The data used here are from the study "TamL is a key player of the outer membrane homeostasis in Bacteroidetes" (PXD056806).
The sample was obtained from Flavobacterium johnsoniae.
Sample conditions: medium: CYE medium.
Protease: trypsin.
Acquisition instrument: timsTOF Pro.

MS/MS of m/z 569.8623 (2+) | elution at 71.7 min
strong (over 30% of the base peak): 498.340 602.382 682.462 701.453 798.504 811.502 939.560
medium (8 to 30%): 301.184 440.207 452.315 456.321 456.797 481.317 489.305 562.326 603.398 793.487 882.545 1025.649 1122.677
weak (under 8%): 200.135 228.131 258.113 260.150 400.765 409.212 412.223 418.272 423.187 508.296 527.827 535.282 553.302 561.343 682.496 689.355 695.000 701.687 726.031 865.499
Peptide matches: {"LNLPVIAVTAK": "99%"}
Theoretical neutral mass: 1137.7121 Da | Share of listed intensity explained: 33% | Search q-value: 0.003 | Neutral mass: 1137.710 Da | Specificity: one end was not made by the enzyme
Peak annotations:
  200.135 a(2)+
  228.131 b(2)+
  301.184 y(3)-H2O+
  418.272 y(4)+
  489.305 y(5)+
  561.343 precursor-NH3++
  602.382 y(6)+
  701.453 y(7)+
  798.504 y(8)+
  1025.649 y(10)+